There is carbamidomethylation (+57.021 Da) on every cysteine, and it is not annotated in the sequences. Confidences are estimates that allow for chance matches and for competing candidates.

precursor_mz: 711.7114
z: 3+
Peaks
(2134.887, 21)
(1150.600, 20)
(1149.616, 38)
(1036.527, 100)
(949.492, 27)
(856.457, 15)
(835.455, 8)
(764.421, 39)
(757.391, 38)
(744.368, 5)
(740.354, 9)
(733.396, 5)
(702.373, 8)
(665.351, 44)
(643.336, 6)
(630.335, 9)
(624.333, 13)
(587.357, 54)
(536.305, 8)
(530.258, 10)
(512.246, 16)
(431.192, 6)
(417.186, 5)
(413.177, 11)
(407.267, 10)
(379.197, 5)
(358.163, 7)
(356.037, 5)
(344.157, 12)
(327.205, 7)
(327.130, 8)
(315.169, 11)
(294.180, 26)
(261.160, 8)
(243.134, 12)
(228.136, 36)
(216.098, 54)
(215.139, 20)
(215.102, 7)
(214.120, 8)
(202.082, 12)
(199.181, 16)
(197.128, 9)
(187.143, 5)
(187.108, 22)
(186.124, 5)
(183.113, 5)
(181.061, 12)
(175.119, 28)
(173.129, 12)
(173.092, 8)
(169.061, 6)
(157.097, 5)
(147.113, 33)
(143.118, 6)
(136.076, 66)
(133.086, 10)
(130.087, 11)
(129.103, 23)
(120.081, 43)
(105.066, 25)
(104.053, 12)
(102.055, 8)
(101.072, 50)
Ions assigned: 101.072 imm Q; 102.055 imm E; 120.081 imm F; 129.103 y1-H2O; 130.087 y1-NH3; 147.113 y1; 186.124 internal NV-CO; 187.108 internal SV; 202.082 internal SN; 214.120 internal NV; 215.139 internal EL-CO; 216.098 b2; 228.136 internal LN; 243.134 internal EL; 261.160 internal LF; 294.180 y2; 315.169 internal QSV; 327.130 b3-NH3; 327.205 internal VLN; 344.157 b3; 358.163 internal VEE; 407.267 y3; 413.177 b4-H2O; 431.192 b4; 512.246 b5-H2O; 530.258 b5; 536.305 y4; 630.335 y11-H2O++; 643.336 b6; 665.351 y5; 740.354 b7-NH3; 757.391 b7; 764.421 y6; 835.455 y7; 856.457 b8; 949.492 y8; 1036.527 y9; 1149.616 y10
Assignment: SQQSVLNVQLSNAVEELFK
How sure: 0.99
Chemical formula: C93H153N25O32
Calculated mass: 2132.1113 Da
Bonds covered: 17 of 18
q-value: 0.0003
Protein's organism: Trypanosoma brucei
Precursor neutral mass: 2132.112 Da

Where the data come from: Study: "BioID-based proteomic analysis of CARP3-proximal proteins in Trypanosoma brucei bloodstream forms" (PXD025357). Sample origin: Trypanosoma brucei. Sample conditions: material: cells; time: bloodstream form. The protein sample was treated with trypsin for digestion. Data were collected on Q Exactive. Peaks come from MaxQuant's processed lists, in which most multiply charged fragments are given as 1+.